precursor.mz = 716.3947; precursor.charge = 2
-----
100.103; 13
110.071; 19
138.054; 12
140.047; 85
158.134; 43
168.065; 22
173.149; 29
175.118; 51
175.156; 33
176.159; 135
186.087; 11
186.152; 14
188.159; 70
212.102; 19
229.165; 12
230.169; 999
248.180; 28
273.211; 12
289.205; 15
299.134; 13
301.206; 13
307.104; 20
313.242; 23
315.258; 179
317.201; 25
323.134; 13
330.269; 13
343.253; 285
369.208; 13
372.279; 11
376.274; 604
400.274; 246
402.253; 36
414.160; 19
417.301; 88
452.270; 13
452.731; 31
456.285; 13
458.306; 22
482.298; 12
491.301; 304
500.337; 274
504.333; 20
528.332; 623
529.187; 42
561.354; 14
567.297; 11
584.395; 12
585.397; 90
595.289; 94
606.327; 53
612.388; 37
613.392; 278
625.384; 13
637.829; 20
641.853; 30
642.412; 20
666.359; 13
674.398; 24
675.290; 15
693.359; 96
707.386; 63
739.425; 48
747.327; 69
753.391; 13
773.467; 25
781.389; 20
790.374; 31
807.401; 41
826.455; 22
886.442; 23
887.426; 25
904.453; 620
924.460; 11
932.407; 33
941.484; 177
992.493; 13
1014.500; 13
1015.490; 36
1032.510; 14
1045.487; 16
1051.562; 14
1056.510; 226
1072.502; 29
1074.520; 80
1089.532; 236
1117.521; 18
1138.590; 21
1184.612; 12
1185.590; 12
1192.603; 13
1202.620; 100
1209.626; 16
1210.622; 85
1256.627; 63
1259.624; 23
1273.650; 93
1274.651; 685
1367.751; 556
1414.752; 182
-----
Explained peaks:
m/z 376.274: y1
m/z 491.301: y2
m/z 606.327: y3
m/z 693.359: y4
m/z 807.401: y5
m/z 904.453: y6
m/z 452.731: y6++
m/z 1032.510: y7
m/z 1089.532: y8
m/z 343.253: b1
m/z 400.274: b2
m/z 528.332: b3
m/z 625.384: b4
m/z 739.425: b5
m/z 826.455: b6
m/z 941.484: b7
m/z 1056.510: b8
m/z 790.374: y5-NH3
m/z 886.442: y6-H2O
m/z 887.426: y6-NH3
m/z 1014.500: y7-H2O
m/z 1015.490: y7-NH3
m/z 1072.502: y8-NH3
m/z 924.460: b7-NH3
m/z 315.258: a1
m/z 372.279: a2
m/z 500.337: a3
m/z 707.386: precursor-H2O++
m/z 186.087: int GQ
m/z 212.102: int PN
m/z 299.134: int PNS
m/z 414.160: int PNSD
m/z 529.187: int PNSDD
m/z 230.169: intact tag
Rank 1: (tmt)-LGQPNSDDK(tmt)
ID confidence: 0.99
Elemental formula: C55[13C]8H104N14[15N]2O21
Monoisotopic mass: 1430.7771 Da
Precursor error: -1.6 ppm
Backbone bonds with an ion: 8 of 8
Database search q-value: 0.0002
Protein match: Costars family protein v1g158749 (v1g158749, A7RHL5)
Residues: 17-25

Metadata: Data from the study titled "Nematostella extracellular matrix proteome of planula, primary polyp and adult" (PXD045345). Source organism: Nematostella vectensis. The sample: material: decellularized mesoglea (extracellular matrix). Enzymatic digestion was performed using trypsin. MS used: Q Exactive.